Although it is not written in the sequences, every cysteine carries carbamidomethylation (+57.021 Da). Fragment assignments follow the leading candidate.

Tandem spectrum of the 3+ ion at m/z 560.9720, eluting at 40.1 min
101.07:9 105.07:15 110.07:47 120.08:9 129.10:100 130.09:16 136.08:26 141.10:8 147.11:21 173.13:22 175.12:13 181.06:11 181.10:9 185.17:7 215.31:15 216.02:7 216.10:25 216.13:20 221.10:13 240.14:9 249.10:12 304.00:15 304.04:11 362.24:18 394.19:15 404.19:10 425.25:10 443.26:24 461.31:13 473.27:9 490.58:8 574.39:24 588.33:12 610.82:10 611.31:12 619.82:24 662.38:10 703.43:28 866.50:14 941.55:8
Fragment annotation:
147.11 y1 +K
362.24 y3 +SK
461.31 y4 +V
574.39 y5 +I
703.43 y6 +E
866.50 y7 +Y
619.82 y10(2+) +PM[+15.9949]Q
216.10 b2 +SQ
443.26 b4 +KV
129.10 y1-H2O
130.09 y1-NH3
610.82 y10-H2O(2+)
611.31 y10-NH3(2+)
425.25 b4-H2O
101.07 imm(Q)
136.08 imm(Y)
Peptide: SQKVPM[+15.9949]QYEIVSKK, probability 0.99
Calculated monoisotopic mass: 1679.8916 Da
Precursor error: +1.5 ppm
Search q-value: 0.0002
Protein: YceI-like domain protein (HCBAA847_2166, A0AAI8MQV1)
Protein's organism: Helicobacter cinaedi
Neutral mass: 1679.894 Da

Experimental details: The sample material stems from Helicobacter cinaedi CCUG 18818 = ATCC BAA-847. Experimental condition: strain: ATCC BAA-847. Protein digestion was performed with trypsin. The measurements were made on Q Exactive HF.